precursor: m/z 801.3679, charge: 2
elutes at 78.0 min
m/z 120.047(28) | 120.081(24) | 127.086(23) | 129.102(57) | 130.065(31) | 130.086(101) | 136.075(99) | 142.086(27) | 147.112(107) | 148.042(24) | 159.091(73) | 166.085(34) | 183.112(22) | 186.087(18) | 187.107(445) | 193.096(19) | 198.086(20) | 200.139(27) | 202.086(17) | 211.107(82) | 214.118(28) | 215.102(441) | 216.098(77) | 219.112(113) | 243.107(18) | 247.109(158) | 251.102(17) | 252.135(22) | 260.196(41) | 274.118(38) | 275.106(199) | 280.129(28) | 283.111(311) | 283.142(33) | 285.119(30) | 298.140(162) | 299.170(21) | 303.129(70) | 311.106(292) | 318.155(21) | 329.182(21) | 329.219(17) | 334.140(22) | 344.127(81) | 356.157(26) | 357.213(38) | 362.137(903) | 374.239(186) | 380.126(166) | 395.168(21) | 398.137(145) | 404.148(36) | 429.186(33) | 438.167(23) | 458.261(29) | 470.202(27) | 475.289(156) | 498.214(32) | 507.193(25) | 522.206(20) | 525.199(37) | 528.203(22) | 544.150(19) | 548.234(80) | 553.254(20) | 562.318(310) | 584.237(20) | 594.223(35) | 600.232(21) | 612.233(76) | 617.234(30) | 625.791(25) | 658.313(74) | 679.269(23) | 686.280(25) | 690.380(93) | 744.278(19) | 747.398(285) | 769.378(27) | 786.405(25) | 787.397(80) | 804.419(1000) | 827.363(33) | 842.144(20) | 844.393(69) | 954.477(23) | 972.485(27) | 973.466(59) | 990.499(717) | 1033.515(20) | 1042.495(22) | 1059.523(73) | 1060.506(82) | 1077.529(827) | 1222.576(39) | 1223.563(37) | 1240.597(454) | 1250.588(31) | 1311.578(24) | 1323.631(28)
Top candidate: DVM(ox)YSWGGQSTNIK - 0.99
PTMs: oxidation on M3 | Molecular formula: C69H104N18O24S | Precursor error: +1.3 ppm | Backbone bonds with an ion: 12 of 13 | Neutral mass: 1600.721 Da
Assignments:
129.102  y1-H2O
130.086  y1-NH3
136.075  immonium Y
147.112  y1
159.091  immonium W
186.087  internal-GQ
187.107  a2
198.086  internal-QS-H2O
215.102  b2
216.098  internal-QS
243.107  internal-GGQ
247.109  internal-VM(ox)
251.102  internal-YS
260.196  y2
274.118  internal-SW
283.111  internal-M(ox)Y-CO
285.119  internal-STN-H2O
298.140  b3-CH4SO
303.129  internal-STN
311.106  internal-M(ox)Y
329.182  internal-TNI
334.140  a3
344.127  b3-H2O
357.213  y3-NH3
362.137  b3
374.239  y3
380.126  internal-M(ox)YS-H2O
398.137  internal-M(ox)YS
429.186  internal-WGGQ
458.261  y4-NH3
475.289  y4
507.193  b4-H2O
525.199  b4
548.234  b5-CH4SO
562.318  y5
584.237  a5
594.223  b5-H2O
612.233  b5
690.380  y6
747.398  y7
786.405  y8-H2O
787.397  y8-NH3
804.419  y8
972.485  y9-H2O
973.466  y9-NH3
990.499  y9
1059.523  y10-H2O
1060.506  y10-NH3
1077.529  y10
1222.576  y11-H2O
1223.563  y11-NH3
1240.597  y11
1323.631  y12-CH4SO

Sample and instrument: Sample source (organism): Mytilus edulis. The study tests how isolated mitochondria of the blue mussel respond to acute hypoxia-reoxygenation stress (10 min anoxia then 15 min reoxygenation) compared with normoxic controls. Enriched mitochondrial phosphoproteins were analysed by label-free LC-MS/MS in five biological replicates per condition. Protein cleavage by trypsin. Instrument of acquisition: Q Exactive.